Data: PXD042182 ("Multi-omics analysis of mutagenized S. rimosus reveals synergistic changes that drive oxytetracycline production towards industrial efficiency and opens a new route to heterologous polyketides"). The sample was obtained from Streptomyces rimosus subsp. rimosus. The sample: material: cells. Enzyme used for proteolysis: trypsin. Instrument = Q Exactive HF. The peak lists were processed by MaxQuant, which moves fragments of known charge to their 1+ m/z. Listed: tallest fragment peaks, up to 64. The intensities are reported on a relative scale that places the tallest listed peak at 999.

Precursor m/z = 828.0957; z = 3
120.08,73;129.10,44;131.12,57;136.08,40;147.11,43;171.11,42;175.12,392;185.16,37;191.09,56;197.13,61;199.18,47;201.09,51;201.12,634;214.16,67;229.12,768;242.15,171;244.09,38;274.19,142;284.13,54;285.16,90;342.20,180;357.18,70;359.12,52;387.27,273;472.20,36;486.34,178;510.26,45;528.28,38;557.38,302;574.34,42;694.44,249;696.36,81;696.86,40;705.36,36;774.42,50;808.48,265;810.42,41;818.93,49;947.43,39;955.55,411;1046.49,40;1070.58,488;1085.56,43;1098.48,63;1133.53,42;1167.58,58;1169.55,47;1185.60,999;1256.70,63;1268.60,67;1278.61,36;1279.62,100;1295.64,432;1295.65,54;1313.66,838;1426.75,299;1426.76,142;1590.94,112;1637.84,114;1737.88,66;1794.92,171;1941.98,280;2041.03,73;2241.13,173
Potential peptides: {"QLAEVFGPQGVLRPDADDIANTR": "90%"}
Modified residues: none; Precursor error: +1.6 ppm; Intensity explained: 15%; Backbone bonds with an ion: 8 of 22; Protein: Nucleic acid/nucleotide deaminase of polymorphic system toxin (SRIMR7_10590, A0ABY3YZ05); Protein's organism: Streptomyces rimosus; Measured neutral mass: 2481.265 Da
Explained peaks:
120.08  F immonium
175.12  y1
214.16  a2
242.15  b2
574.34  y5
1085.56  y20++
1737.88  y16
1794.92  y17
1941.98  y18
2041.03  y19
2241.13  y21